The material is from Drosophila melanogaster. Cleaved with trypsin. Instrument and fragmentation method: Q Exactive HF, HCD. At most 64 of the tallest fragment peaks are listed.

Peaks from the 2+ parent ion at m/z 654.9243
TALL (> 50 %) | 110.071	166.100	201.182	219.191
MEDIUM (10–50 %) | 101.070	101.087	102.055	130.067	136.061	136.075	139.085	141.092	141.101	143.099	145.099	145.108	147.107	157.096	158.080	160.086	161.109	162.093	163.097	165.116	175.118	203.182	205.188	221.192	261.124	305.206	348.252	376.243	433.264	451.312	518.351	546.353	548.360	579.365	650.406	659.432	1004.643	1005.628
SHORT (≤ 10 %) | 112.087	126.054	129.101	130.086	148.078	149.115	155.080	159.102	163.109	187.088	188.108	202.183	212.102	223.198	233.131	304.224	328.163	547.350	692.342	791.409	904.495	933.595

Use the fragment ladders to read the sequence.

Taking the precursor at m/z 654.9243 with its charge of 2+, we get a neutral mass of 1307.834 Da.

From a start of water plus a proton (19.018), the y ions read from the C-terminal end:
y1 451.312: +432.294 = K(+304.21)
y(n) 579.365: +128.053 = maybe Q, or A + G; order not shown
y(n) 650.406: +71.041 = A
y(n) 933.595: +283.189 = a gap that this step does not resolve
From the final y ion to the full peptide (MH+): 375.25 = A with the terminal +304.21

The b ions, taken from the N-terminus, build up from a proton (1.007):
b1 376.243: +375.236 = A with the terminal +304.21
b2 433.264: +57.021 = G
b3 546.353: +113.089 = L/I
b4 659.432: +113.079 = L/I

Putting the steps together: [iTRAQ8plex]-AGLLA<128.053>K[iTRAQ8plex]. This is not a full sequence. Each L may be isoleucine.

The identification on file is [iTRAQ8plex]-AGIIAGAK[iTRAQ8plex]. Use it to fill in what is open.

GA weighs 128.059, for the gap of 128.053.
Whole peptide: calculated 1307.839 Da, measured 1307.834.

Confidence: 0.95
Fragment ions: a1 348.252 | b1 376.243 | b2 433.264 | y1 451.312 | a3 518.351 | b3 546.353 | y3 579.365 | y4 650.406 | b4 659.432 | y7 933.595